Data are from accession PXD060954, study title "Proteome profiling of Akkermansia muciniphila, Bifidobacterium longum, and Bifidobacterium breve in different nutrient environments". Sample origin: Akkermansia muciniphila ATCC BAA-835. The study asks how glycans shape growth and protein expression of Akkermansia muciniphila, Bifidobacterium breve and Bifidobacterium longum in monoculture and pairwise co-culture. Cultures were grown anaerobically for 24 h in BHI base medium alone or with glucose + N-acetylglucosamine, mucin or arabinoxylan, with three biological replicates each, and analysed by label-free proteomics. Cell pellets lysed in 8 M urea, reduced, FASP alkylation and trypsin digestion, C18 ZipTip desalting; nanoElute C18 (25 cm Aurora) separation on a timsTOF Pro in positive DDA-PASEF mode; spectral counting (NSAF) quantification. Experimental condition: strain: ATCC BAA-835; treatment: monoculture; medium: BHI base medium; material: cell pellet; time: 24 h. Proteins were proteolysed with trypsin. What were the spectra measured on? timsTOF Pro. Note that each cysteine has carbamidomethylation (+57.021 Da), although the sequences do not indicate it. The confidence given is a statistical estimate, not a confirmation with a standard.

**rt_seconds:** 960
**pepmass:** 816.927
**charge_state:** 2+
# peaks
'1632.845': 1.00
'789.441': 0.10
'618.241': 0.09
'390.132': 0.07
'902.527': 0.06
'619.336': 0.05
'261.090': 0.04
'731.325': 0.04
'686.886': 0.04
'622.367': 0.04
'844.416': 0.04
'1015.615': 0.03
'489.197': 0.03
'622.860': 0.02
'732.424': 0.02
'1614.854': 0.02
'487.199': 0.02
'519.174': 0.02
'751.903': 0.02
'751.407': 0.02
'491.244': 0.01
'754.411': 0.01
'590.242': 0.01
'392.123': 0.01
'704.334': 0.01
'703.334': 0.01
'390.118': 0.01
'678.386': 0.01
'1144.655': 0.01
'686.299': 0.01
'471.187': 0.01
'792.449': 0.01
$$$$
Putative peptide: MEEVEIIGIKDTQK (high)
Modifications: none
Molecular formula: C70H121N17O25S
Intensity explained: 92%
Species: Akkermansia muciniphila
Fragment assignments:
261.09	b2
390.13	b3
471.19	b4-H2O
487.20	int(EEVE)
489.20	b4
491.24	y4
618.24	b5
619.34	y5
622.37	y11^2
686.89	y12^2
703.33	a6
731.33	b6
732.42	y6
751.41	y13^2
751.90	y13^2 13C
789.44	y7
844.42	b7
902.53	y8
1015.62	y9
1144.66	y10
1632.85	prec